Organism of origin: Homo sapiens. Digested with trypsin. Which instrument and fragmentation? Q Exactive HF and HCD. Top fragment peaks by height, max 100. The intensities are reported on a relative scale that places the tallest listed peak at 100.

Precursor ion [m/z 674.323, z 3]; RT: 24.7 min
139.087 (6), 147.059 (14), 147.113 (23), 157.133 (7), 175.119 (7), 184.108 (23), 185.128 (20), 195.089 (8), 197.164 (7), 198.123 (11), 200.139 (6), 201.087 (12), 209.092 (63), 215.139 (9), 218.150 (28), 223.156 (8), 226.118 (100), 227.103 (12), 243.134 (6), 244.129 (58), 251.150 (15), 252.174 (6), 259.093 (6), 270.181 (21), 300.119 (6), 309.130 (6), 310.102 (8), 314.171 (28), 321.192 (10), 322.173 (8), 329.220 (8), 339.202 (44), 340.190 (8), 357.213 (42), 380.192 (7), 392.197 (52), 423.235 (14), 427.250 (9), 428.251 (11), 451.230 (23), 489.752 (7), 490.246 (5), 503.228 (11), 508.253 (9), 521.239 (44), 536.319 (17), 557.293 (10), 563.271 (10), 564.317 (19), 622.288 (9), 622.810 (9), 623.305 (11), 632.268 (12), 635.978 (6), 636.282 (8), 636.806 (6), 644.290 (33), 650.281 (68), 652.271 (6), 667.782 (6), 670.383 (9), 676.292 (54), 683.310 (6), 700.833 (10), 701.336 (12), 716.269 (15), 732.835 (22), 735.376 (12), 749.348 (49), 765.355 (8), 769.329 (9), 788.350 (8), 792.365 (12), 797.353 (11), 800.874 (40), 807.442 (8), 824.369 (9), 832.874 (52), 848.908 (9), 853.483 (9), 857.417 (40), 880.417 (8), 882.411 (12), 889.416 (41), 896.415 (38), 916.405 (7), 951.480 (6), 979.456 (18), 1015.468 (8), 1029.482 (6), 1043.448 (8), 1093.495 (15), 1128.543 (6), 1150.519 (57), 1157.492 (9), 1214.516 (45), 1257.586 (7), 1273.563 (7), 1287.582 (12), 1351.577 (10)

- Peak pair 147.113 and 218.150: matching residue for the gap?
  The difference is 71.037, which corresponds to alanine (A), residue mass 71.037.

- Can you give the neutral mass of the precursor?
  Taking the proton mass 1.00728 off the m/z and then multiplying by 3 gives 2019.947 Da.

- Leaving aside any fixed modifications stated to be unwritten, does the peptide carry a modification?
  Yes, it is modified: oxidation on M10 and propionamide on C15.

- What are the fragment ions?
  147.113  y1
218.150  y2
392.197  y3
521.239  y4
650.281  y5
749.348  y6
896.415  y7
1043.448  y8
1157.492  y9
1214.516  y10
1351.577  y11
676.292  y11 2+
732.835  y12 2+
797.353  y13 2+
832.874  y14 2+
889.416  y15 2+
635.978  y16 3+
244.129  b2
357.213  b3
428.251  b4
557.293  b5
670.383  b6
807.442  b7
489.752  b9 2+
563.271  b10 2+
636.806  b11 2+
200.139  y2-H2O
503.228  y4-H2O
632.268  y5-H2O
979.456  y8-CH4SO
1093.495  y9-CH4SO
1150.519  y10-CH4SO
1287.582  y11-CH4SO
644.290  y11-CH4SO 2+
667.782  y11-NH3 2+
700.833  y12-CH4SO 2+
765.355  y13-CH4SO 2+
788.350  y13-H2O 2+
800.874  y14-CH4SO 2+
857.417  y15-CH4SO 2+
880.417  y15-H2O 2+
226.118  b2-H2O
227.103  b2-NH3
339.202  b3-H2O
340.190  b3-NH3
329.220  a3
157.133  internal LA-CO
185.128  internal LA
195.089  internal HG
201.087  internal AE
215.139  internal EL-CO
223.156  internal LH-CO
243.134  internal EL
251.150  internal LH
259.093  internal EE
309.130  internal HGN
314.171  internal LAE
380.192  internal ELH
451.230  internal AELH
701.336  y12-CH4SO 2+ isotope

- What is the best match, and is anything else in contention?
  DKLAELHGNM[Oxidation]FVEEC[Propionamide]AK (confidence 0.90)